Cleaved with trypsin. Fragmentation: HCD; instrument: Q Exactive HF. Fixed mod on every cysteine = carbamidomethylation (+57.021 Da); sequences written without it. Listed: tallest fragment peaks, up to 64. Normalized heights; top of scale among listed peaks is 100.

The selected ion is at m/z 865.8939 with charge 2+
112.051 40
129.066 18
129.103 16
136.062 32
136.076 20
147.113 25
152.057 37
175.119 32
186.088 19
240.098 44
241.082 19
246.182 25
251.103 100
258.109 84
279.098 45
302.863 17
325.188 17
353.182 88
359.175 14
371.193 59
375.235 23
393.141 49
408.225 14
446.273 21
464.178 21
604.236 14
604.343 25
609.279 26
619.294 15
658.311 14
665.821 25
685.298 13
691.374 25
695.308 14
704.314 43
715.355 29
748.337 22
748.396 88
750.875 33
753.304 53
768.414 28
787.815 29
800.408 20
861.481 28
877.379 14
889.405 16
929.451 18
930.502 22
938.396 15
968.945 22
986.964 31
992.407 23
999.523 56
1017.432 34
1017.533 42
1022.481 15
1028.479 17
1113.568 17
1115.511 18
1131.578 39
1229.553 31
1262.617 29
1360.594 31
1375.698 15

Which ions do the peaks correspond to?
| m/z | ion |
|---|---|
| 175.12 | y1 |
| 375.24 | y3 |
| 446.27 | y4 |
| 604.34 | y6 |
| 691.37 | y7 |
| 748.40 | y8 |
| 861.48 | y9 |
| 1028.48 | y10 |
| 1115.51 | y11 |
| 1229.55 | y12 |
| 1360.59 | y13 |
| 258.11 | b2 |
| 371.19 | b3 |
| 930.50 | y10-H3PO4 |
| 1017.53 | y11-H3PO4 |
| 1131.58 | y12-H3PO4 |
| 1262.62 | y13-H3PO4 |
| 1375.70 | y14-H3PO4 |
| 240.10 | b2-H2O |
| 241.08 | b2-NH3 |
| 353.18 | b3-H2O |
| 685.30 | b6-H2O |
| 359.18 | LMN internal |

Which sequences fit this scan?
{"EQLMNSS[Phospho]LGSGTASLR": 0.99}